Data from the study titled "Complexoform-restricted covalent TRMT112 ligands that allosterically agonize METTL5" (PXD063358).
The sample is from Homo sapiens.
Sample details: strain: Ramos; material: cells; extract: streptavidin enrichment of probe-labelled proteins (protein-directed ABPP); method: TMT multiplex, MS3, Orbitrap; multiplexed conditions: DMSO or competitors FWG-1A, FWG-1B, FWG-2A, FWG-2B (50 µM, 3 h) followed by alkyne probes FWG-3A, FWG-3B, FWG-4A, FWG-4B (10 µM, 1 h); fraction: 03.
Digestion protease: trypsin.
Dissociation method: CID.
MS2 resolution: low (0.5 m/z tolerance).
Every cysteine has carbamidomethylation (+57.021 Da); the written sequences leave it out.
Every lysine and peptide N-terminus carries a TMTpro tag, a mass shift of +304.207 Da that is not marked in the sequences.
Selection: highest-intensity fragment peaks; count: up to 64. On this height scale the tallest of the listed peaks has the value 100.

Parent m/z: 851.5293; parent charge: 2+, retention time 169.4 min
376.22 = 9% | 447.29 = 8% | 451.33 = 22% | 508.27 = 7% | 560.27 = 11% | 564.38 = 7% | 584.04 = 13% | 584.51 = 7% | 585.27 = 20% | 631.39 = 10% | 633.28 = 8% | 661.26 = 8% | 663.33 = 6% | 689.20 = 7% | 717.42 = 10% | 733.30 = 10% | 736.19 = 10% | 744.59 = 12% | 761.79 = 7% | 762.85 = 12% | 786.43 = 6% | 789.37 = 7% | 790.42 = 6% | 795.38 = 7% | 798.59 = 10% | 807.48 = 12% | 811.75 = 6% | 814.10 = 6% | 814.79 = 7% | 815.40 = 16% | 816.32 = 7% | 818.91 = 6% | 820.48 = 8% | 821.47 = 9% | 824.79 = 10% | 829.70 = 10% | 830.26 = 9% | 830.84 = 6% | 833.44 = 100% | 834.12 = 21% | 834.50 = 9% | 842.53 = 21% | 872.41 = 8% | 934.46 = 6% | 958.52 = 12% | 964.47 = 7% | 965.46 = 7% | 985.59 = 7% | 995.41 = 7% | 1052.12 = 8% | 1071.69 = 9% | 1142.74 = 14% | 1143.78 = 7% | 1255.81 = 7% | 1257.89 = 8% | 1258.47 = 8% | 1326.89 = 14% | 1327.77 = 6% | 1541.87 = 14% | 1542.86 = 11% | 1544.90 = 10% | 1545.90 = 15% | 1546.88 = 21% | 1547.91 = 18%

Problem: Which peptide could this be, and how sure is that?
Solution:
#1 AALALQITNLLTR: 99%

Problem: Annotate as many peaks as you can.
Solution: {"y6": 717.42, "y8": 958.52, "y9": 1071.69, "y10": 1142.74, "y11": 1255.81, "y12": 1326.89, "b1": 376.22, "b2": 447.29, "b3": 560.27, "b4": 631.39, "b5": 744.59, "b6": 872.41, "b7": 985.59, "precursor-H2O(2+)": 842.53, "y10 13C": 1143.78, "y12 13C": 1327.77}

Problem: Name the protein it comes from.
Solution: DNA polymerase subunit gamma-1 (POLG, P54098), residues 1149 to 1161.